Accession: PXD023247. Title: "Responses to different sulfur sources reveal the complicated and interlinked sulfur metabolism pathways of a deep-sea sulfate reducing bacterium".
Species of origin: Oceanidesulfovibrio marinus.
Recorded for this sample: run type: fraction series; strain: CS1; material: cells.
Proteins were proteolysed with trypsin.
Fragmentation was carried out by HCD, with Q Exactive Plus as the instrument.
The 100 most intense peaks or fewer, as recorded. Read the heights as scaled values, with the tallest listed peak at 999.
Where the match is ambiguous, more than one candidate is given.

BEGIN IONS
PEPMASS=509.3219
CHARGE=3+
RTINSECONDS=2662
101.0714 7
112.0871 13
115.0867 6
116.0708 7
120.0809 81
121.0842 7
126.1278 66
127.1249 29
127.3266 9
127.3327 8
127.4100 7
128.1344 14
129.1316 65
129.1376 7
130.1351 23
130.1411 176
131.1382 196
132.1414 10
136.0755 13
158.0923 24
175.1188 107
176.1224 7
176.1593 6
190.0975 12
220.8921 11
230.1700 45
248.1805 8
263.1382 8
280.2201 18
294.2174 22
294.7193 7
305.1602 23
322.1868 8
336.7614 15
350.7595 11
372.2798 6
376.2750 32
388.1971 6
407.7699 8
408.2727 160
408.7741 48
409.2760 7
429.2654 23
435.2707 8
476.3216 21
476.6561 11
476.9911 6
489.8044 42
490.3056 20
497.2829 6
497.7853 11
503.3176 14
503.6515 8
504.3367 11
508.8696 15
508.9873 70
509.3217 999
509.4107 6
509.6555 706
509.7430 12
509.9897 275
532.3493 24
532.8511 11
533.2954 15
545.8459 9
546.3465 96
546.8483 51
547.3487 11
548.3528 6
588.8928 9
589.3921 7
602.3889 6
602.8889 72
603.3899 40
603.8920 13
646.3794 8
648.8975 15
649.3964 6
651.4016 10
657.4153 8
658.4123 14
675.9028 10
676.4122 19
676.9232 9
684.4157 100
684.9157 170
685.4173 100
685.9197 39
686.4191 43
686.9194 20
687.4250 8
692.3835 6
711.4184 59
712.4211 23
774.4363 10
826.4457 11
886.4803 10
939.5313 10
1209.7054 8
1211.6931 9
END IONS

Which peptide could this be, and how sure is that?
[TMT6plex]-K[TMT6plex]IDYLLFR (99%)

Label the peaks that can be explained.
immonium R-17	112.09
immonium F	120.08
immonium F isotope	121.08
reporter ion	126.13
reporter ion	127.12
reporter ion	128.13
reporter ion	129.13
reporter ion	129.14
reporter ion	130.14
reporter ion	130.14
reporter ion	131.14
reporter ion isotope	132.14
immonium Y	136.08
y1-17	158.09
y1	175.12
y1 isotope	176.12
cleaved tag	230.17
b1^2+	294.22
b1^2+ isotope	294.72
y2-17	305.16
y2	322.19
b2^2+	350.76
b3^2+	408.27
b3^2+ isotope	408.77
b3^2+ 2nd isotope	409.28
y3	435.27
b4^2+	489.80
b4^2+ isotope	490.31
parent-18^3+	503.32
parent-18^3+ isotope	503.65
parent^3+	509.32
parent^3+ isotope	509.66
parent^3+ 2nd isotope	509.99
b5^2+	546.35
b5^2+ isotope	546.85
b5^2+ 2nd isotope	547.35
b6^2+	602.89
b6^2+ isotope	603.39
b6^2+ 2nd isotope	603.89
y5	711.42
y5 isotope	712.42
y6	826.45
y7	939.53

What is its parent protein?
Phenylacetate--CoA ligase family protein (E8L03_03020, A0ABX6NED4), residues 395 to 402 (not unique: other genes encoding it, 1).

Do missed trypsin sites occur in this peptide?
n = 1; after K1.